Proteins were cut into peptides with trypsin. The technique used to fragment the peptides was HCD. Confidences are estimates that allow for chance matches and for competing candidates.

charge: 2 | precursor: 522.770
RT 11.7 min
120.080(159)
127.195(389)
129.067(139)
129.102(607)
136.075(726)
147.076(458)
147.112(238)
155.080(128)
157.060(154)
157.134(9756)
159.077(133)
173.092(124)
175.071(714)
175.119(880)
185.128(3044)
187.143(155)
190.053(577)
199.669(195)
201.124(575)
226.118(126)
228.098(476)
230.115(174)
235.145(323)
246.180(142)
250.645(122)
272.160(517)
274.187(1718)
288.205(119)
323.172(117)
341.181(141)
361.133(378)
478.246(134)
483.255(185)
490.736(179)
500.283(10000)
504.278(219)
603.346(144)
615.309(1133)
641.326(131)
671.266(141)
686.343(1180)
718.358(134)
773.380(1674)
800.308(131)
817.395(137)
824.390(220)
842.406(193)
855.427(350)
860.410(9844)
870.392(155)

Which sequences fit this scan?
AISSADPEVR
Est. probability: 99%

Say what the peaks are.
147.076 (int(SS-CO)), 157.060 (int(SS-H2O)), 157.134 (a2), 159.077 (int(SA)), 175.071 (int(SS)), 175.119 (y1), 185.128 (b2), 201.124 (int(IS)), 272.160 (b3), 274.187 (y2), 341.181 (b4-H2O), 361.133 (int(SSAD)), 478.246 (y9-H2O 2+), 483.255 (y4-NH3), 500.283 (y4), 615.309 (y5), 686.343 (y6), 773.380 (y7), 842.406 (y8-H2O), 860.410 (y8)

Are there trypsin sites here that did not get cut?
No missed sites.

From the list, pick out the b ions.
b2 and b3.